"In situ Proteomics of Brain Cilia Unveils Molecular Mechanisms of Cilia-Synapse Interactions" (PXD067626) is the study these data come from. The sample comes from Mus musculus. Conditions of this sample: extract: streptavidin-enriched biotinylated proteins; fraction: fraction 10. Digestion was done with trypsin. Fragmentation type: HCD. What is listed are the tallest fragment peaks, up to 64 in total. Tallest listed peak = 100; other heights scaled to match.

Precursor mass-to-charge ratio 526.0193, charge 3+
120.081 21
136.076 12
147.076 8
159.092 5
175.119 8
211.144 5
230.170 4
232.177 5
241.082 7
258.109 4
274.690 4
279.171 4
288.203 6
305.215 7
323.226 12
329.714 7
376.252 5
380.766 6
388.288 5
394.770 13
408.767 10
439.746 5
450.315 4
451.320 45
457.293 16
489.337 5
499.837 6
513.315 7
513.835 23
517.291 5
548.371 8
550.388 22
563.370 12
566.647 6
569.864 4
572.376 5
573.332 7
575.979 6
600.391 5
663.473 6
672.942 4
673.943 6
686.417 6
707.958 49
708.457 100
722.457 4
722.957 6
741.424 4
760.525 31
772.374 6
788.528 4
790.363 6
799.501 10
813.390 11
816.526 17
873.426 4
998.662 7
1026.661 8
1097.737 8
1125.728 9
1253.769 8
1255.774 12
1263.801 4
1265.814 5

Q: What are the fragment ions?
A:
- 451.320: y1+
- 760.525: y4+
- 513.835: b6++
- 550.388: y2+
- 816.526: b4+
- 457.293: b5++
- 563.370: b7++
- 408.767: b4++
- 799.501: b4-NH3+
- 1125.728: b7+
- 1097.737: a7+
- 1026.661: b6+
- 998.662: a6+
- 305.215: cleaved tag
- 573.332: b2-NH3+
- 663.473: y3+
- 380.766: y4++
- 686.417: b3-NH3+
- 788.528: parent++

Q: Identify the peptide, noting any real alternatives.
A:
1) (+304.21)-REILPLVK(+304.21) - 98%